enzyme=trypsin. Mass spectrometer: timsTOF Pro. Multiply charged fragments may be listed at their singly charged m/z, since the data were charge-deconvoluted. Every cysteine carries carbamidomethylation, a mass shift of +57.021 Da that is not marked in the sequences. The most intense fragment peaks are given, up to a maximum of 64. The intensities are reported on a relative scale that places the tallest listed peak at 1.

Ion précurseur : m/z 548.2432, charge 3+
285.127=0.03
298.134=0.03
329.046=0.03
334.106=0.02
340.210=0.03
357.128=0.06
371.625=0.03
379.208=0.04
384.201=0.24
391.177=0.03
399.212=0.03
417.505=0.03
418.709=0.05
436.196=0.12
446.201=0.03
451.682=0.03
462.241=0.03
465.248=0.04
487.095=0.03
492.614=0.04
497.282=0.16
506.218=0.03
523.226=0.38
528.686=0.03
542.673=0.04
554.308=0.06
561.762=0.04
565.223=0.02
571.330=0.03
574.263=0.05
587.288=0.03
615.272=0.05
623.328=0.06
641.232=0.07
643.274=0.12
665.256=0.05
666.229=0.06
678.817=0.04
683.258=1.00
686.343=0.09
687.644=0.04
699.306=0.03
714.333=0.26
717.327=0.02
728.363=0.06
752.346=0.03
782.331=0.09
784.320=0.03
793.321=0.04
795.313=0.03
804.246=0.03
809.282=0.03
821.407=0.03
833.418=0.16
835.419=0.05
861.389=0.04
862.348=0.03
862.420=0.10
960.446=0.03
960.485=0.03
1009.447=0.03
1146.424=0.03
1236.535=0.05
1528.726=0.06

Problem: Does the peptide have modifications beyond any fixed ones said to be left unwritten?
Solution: None to report.

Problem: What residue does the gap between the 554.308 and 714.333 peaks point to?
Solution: The spacing comes out at 160.025. That corresponds to cysteine (C) with carbamidomethylation, residue mass 160.031.

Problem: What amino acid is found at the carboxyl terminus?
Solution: Arginine, symbol R.

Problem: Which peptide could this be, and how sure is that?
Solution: VFHIGCFVCSTCR
Certainty: very strong
Close rivals: n/a

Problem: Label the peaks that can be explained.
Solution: 683.258 (y5) | 523.226 (y4) | 714.333 (b6) | 384.201 (b3) | 497.282 (b4) | 436.196 (y3) | 782.331 (y6) | 686.343 (a6) | 554.308 (b5) | 666.229 (y5-NH3) | 665.256 (y5-H2O) | 960.485 (b8) | 565.223 (y9-NH3++)

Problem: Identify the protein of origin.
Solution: Thyroid receptor-interacting protein 6 (Trip6, Q9Z1Y4), residues 303 to 315.

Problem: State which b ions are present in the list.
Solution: b3, b4, b5, b6 and b8.